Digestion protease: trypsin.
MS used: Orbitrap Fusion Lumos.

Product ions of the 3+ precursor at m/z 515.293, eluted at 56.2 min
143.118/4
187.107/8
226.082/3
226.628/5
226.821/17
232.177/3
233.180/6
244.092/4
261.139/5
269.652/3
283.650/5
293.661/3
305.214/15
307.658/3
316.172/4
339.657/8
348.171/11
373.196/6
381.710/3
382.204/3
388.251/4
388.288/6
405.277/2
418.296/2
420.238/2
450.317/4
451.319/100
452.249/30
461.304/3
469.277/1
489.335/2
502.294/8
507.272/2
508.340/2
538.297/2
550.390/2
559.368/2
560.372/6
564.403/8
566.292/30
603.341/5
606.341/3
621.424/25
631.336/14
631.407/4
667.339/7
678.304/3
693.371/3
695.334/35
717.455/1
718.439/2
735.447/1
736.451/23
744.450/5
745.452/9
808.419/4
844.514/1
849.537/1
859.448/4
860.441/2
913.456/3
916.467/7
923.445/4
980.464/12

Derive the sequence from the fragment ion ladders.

The neutral mass calculated from the precursor m/z 515.293 and charge 3+ is 1542.857 Da.

Start at 19.018 (water plus a proton) and follow the y series from the C-terminus:
y1 451.319: +432.301 = K(+304.21)
y2 564.403: +113.084 = L/I
y3 621.424: +57.021 = G
y4 736.451: +115.027 = D
y5 849.537: +113.086 = L/I
Between the last y ion and the whole peptide (MH+): 694.33 = an unresolved gap

b series, N-terminal residue first, counted from a proton (1.007):
b1 452.249: +451.242 = M(+15.99) with the terminal +304.21
b2 566.292: +114.043 = N
b3 695.334: +129.042 = E
b4 808.419: +113.085 = L/I
b5 923.445: +115.026 = D
b6 980.464: +57.019 = G
The gap from the last b ion to the whole peptide (MH+, less water) is 545.39, which corresponds to maybe K(+304.21) + L/I; order not shown

The spectrum is assigned to [+304.2071]-M[+15.9949]NELDGIK[+304.2071], calculated mass 1542.857 Da. The masses do not tell L from I, so that choice is not read from the ladders.

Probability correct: 0.99
Fragment ions: {"internal NE-H2O": 226.082, "internal NE": 244.092, "intact tag": 305.214, "y1": 451.319, "b1": 452.249, "b2-CH4SO": 502.294, "a2": 538.297, "y2": 564.403, "b2": 566.292, "y3": 621.424, "b3-CH4SO": 631.336, "a3": 667.339, "b3-NH3": 678.304, "b3": 695.334, "y4-H2O": 718.439, "y4": 736.451, "b4": 808.419, "y5": 849.537, "b5-CH4SO": 859.448, "b6-CH4SO": 916.467, "b5": 923.445, "b6": 980.464}